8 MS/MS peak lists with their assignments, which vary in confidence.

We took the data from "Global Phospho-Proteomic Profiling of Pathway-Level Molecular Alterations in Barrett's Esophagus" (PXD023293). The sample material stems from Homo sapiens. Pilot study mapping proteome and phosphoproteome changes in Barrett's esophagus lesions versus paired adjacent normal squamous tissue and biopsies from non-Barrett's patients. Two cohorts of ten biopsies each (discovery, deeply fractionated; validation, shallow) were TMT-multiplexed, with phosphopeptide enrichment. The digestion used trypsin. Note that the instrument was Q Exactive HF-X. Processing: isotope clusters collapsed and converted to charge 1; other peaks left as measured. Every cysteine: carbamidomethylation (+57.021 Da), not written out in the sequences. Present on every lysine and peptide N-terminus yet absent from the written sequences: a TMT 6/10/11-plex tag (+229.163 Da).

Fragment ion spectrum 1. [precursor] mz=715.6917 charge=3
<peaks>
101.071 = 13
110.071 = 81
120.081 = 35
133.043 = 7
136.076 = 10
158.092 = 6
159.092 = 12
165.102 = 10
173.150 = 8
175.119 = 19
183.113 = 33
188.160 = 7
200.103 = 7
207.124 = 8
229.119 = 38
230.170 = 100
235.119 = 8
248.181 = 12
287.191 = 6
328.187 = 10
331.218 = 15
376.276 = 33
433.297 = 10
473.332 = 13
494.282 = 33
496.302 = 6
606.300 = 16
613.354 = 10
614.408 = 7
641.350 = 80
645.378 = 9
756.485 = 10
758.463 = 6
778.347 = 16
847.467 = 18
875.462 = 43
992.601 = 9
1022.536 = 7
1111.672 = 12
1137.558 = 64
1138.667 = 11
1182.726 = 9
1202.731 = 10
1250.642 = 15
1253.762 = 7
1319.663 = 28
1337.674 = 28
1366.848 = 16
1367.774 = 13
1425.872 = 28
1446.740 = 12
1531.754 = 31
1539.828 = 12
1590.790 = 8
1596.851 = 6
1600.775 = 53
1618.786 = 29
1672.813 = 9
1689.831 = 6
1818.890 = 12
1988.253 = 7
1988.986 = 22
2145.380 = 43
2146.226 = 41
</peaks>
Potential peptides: no peptide assigned

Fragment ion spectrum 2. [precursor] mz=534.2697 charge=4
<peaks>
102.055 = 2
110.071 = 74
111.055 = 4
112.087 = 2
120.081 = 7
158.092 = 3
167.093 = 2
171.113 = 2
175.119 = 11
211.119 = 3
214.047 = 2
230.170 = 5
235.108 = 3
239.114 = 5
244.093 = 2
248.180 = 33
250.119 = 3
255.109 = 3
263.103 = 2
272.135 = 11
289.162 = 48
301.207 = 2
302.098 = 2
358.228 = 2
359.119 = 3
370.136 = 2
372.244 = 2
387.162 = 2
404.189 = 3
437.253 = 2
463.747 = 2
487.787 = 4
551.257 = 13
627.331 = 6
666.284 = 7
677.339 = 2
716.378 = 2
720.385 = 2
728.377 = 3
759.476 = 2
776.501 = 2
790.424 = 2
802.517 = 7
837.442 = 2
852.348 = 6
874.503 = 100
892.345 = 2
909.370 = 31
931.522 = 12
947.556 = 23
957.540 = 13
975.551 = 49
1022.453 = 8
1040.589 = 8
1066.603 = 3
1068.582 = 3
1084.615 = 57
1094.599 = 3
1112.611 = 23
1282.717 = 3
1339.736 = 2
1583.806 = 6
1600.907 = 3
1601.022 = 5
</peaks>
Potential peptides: no confident match

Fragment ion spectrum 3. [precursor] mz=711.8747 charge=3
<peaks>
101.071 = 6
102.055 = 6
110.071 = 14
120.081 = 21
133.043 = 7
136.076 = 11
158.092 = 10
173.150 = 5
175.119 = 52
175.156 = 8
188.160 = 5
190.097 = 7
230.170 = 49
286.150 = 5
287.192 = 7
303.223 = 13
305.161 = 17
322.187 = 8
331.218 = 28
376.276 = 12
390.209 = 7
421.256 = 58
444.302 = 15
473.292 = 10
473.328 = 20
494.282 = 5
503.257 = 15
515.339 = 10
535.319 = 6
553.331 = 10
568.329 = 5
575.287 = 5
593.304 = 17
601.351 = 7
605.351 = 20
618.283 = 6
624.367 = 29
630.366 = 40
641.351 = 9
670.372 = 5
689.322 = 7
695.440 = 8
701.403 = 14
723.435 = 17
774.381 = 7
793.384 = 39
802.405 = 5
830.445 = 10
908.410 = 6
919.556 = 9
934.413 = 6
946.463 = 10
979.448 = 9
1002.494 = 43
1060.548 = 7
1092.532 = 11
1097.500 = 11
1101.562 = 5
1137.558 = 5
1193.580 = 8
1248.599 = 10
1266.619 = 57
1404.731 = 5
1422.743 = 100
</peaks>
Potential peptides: none found

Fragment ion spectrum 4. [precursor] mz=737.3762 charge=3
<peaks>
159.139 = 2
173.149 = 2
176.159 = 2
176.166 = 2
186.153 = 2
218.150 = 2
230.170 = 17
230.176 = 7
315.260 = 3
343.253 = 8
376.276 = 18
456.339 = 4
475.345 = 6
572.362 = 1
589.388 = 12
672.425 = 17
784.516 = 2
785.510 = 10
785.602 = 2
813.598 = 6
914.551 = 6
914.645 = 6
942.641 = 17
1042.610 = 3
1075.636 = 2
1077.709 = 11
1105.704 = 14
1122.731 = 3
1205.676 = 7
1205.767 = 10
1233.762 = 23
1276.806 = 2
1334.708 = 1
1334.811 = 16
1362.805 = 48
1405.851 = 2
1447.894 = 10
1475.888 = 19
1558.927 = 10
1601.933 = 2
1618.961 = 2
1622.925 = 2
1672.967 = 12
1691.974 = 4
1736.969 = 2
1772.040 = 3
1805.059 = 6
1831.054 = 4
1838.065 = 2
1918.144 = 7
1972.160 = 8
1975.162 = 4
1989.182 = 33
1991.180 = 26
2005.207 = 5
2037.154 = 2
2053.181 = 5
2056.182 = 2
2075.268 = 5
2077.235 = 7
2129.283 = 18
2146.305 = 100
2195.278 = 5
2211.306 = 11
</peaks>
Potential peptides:
1. LAAEEGTSSDEEERTK [35%]
Peak identities: y1 at 376.276, b1 at 343.253, a1 at 315.260, intact tag at 230.170

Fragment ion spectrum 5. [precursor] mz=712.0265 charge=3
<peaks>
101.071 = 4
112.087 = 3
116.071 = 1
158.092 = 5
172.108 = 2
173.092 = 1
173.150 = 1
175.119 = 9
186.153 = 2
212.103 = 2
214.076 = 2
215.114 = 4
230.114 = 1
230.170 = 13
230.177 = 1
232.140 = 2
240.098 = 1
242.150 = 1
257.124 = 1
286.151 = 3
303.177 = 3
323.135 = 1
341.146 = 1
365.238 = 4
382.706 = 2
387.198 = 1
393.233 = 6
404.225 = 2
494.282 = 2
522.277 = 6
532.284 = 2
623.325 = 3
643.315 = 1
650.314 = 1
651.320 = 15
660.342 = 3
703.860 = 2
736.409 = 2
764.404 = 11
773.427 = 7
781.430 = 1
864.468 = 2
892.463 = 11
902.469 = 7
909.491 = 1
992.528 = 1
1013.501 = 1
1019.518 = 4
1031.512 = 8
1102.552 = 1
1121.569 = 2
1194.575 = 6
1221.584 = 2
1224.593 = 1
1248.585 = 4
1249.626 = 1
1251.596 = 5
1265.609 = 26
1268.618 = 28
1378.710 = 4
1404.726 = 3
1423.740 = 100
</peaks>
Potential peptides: no confident match

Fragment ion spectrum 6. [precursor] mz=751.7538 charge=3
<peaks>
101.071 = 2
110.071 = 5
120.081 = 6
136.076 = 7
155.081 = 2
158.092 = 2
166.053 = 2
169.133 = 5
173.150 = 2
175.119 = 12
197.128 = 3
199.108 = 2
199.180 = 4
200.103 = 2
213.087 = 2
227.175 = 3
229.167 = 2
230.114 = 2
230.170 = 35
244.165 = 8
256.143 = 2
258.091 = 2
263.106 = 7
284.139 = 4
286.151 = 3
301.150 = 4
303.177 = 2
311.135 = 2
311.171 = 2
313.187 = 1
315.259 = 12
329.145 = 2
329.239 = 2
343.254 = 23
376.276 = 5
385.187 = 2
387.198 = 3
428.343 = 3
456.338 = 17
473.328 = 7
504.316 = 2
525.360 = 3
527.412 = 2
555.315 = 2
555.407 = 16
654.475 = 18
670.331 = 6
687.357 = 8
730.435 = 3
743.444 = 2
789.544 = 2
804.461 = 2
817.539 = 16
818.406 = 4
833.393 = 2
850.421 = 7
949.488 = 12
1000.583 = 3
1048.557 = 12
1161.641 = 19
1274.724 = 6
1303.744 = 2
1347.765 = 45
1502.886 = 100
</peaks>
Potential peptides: no peptide assigned

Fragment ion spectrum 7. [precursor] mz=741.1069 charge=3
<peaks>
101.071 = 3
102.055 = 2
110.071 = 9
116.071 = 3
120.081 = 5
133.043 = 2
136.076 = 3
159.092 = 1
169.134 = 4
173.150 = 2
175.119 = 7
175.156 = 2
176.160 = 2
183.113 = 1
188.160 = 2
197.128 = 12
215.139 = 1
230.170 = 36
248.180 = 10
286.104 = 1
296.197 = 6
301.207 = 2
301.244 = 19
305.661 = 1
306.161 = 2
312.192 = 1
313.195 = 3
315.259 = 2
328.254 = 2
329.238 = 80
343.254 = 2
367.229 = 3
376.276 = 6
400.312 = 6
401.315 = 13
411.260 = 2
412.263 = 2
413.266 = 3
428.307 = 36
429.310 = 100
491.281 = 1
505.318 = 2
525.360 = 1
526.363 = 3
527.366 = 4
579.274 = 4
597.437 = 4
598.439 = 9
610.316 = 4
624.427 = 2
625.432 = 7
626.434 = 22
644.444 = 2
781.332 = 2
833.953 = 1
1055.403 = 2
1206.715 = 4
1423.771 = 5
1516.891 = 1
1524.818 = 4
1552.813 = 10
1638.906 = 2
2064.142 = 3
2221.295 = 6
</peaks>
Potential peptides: no peptide assigned

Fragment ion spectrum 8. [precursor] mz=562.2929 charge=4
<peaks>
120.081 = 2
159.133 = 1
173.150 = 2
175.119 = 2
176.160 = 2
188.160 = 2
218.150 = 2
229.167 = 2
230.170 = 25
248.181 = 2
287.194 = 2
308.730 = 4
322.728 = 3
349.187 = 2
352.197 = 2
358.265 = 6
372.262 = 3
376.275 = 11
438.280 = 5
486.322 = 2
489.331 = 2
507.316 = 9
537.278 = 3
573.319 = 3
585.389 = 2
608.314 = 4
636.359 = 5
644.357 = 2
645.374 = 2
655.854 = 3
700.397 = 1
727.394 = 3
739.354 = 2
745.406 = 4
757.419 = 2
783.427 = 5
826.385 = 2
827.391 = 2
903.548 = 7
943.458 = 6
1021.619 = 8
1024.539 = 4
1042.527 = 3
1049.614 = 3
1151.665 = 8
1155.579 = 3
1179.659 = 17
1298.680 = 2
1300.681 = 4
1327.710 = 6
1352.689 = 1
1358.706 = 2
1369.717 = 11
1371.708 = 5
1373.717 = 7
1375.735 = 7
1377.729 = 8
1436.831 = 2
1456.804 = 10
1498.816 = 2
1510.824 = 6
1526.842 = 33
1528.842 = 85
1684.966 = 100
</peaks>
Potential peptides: none found